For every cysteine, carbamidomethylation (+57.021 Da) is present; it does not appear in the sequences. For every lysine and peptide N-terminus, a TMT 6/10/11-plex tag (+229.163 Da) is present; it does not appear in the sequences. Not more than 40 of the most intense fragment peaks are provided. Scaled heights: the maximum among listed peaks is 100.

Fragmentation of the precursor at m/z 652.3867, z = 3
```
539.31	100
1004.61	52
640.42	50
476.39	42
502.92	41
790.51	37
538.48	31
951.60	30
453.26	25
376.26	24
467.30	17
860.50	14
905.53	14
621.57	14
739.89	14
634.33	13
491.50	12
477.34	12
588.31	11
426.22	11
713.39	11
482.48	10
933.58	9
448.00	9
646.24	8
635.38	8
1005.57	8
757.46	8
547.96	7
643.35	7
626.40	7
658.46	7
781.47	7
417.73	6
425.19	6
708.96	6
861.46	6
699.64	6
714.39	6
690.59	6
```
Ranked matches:
* INVFMAVPTIYTK [0.99]
Calculated mass: 1954.1367 Da | Backbone bonds with an ion: 6 of 12
Marked peaks: y1 at 376.26, b5(2+) at 417.73, b6(2+) at 453.26, y6-H2O(2+) at 467.30, y6(2+) at 476.39, y2 at 477.34, b7(2+) at 502.92, b3-H2O at 538.48, b3-NH3 at 539.31, y3 at 640.42, b10(2+) at 658.46, b11(2+) at 739.89, b12-H2O(2+) at 781.47, b12(2+) at 790.51, b6 at 905.53, y6-H2O at 933.58, y6 at 951.60, b7 at 1004.61, b7 13C at 1005.57

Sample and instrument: The analysed material came from Homo sapiens. Conditions of this sample: fraction: 18. Digested with trypsin. Data were collected with CID fragmentation on Orbitrap Fusion Lumos. Low-resolution MS/MS; allow 0.5 m/z on fragment masses.